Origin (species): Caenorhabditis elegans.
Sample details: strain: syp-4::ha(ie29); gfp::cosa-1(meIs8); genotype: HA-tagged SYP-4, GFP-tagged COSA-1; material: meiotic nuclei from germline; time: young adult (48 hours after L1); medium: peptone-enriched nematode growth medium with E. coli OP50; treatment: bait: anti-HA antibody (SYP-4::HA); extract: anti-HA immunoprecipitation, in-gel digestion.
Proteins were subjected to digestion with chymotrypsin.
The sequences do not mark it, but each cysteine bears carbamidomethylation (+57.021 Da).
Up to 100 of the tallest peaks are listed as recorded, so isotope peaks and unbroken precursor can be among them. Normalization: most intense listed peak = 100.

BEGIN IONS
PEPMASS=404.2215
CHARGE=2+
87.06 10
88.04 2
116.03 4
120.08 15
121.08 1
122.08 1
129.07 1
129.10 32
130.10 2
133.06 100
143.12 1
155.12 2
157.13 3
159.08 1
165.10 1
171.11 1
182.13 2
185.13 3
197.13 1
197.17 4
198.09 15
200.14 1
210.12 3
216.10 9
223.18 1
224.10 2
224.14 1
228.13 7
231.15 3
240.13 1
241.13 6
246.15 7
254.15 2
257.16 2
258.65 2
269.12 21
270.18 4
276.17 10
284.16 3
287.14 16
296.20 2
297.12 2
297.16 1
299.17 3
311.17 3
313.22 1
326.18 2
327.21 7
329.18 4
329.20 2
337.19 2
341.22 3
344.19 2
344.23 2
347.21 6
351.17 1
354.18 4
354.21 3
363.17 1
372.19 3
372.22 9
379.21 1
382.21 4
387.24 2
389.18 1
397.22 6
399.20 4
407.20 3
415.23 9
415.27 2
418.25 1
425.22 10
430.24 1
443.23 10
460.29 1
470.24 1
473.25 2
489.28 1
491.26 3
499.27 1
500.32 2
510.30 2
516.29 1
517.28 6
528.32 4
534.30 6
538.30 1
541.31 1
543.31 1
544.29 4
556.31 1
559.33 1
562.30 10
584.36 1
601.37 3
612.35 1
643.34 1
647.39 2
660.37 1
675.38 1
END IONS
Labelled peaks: y1 = 133.06; internal-AGSA = 287.14; imm. F = 120.08; internal-AGS-H2O = 198.09; y5-H2O = 443.23; b2 = 276.17; b6 = 562.30; imm. N = 87.06; internal-AGS = 216.10; y2 = 246.15; y2-H2O = 228.13; b3 = 347.21; a6 = 534.30; b6-H2O = 544.29; y1-NH3 = 116.03; internal-GSAL = 329.18; b5 = 491.26; y3-H2O = 299.17; b3-H2O = 329.20; b5-H2O = 473.25; internal-KAGS = 344.19; internal-KAG = 257.16; a7 = 647.39; y7-NH3 = 643.34; b7 = 675.38; y7 = 660.37; imm. F 13C = 121.08
Top candidate: FKAGSALN, confident, 99%
Mass error: -0.3 ppm
Intensity explained: 52%
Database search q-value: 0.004
Species: Caenorhabditis elegans
Observed mass: 806.428 Da